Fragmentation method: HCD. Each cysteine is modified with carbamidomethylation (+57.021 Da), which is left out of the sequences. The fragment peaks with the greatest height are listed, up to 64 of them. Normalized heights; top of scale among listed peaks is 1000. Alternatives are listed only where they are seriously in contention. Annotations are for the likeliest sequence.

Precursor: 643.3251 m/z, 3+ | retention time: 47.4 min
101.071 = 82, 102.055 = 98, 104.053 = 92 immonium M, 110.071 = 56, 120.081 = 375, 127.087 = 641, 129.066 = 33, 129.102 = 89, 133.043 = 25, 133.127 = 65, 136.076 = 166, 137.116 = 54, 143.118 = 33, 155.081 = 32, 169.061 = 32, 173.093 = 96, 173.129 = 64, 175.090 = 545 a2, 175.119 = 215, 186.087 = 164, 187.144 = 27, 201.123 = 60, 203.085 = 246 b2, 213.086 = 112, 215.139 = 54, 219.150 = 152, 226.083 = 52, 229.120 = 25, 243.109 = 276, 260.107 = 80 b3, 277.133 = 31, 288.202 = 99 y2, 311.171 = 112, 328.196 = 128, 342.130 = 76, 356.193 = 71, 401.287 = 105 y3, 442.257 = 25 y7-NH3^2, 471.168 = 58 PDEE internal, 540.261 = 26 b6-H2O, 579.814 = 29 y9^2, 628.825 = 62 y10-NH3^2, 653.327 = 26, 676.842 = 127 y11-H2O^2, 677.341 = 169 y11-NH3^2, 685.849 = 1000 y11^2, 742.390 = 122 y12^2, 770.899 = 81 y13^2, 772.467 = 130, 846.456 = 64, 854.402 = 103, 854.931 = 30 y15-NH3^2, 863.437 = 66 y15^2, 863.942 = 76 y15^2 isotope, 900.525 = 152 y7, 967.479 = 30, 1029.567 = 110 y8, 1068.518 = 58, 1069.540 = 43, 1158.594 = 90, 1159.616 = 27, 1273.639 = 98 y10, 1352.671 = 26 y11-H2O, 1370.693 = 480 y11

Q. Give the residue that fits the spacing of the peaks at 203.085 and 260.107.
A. Here the gap is 57.022, a match for glycine (G) with its residue mass of 57.021.

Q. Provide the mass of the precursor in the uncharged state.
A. 1926.953 Da, which is the difference m/z − 1.00728 multiplied by 3.

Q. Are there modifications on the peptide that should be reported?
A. Yes, report deamidation on Q11.

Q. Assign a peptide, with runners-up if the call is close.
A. AMGQGLPDEEQ(+0.98)EKLLRI
Confidence: 0.90

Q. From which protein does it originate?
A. Ribosomal biogenesis protein LAS1L (LAS1L, Q9Y4W2), residues 487 to 503.